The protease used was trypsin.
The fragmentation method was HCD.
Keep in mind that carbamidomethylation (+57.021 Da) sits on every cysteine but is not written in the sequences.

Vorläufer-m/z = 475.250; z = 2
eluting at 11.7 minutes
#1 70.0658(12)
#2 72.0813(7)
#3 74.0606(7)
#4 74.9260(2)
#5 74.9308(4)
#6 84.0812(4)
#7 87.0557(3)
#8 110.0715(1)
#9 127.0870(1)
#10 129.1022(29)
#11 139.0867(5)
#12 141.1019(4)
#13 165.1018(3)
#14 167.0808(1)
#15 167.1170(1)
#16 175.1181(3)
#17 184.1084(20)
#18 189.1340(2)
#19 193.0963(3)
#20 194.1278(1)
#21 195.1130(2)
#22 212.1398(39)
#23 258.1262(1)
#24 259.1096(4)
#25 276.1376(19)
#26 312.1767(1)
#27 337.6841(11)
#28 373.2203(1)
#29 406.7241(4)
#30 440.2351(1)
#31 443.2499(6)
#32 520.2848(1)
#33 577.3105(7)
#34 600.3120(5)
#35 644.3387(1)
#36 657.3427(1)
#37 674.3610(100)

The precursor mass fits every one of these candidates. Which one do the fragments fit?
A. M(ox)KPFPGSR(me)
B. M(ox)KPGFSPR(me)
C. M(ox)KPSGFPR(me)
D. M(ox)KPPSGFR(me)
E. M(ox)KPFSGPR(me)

Option B, M(ox)KPGFSPR(me). Ion types: b and y; matched: 5 for A, 7 for B, 5 for C, 5 for D and 5 for E.

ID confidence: confident
Interpreted peaks: [(70.0658, "imm. P"), (84.0812, "imm. K-NH3"), (189.1340, "y1"), (212.1398, "b2-CH4SO"), (258.1262, "b2-H2O"), (259.1096, "b2-NH3"), (276.1376, "b2"), (337.6841, "y6 2+"), (373.2203, "y3"), (443.2499, "parent-CH4SO 2+"), (520.2848, "y4"), (577.3105, "y5"), (600.3120, "b6-CH4SO"), (657.3427, "y6-NH3"), (674.3610, "y6")]